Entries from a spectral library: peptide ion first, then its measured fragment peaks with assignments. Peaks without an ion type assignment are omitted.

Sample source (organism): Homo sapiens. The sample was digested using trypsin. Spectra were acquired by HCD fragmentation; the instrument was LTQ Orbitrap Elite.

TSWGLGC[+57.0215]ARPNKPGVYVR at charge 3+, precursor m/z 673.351
159.091	53	W immonium
161.092	13	a2
175.119	7	y1
189.087	7	b2
244.107	7	int WG
246.124	5	int SW-CO
274.119	3	int SW
331.138	2	int SWG
345.701	3	y6 2+
357.155	6	b3-H2O
414.176	6	b4-H2O
432.188	3	b4
593.340	4	y5
610.662	3	y16 3+
628.865	5	y11 2+
690.393	12	y6
708.879	10	y12 2+
728.874	4	y13-NH3 2+
737.390	62	y13 2+
785.412	3	y14-NH3 2+
793.931	22	y14 2+
813.931	8	y15-NH3 2+
822.442	100	y15 2+
906.972	5	y16-NH3 2+
915.483	37	y16 2+
949.989	2	y17-H2O 2+
958.996	7	y17 2+
1029.581	7	y9
Certainty: very high, 99%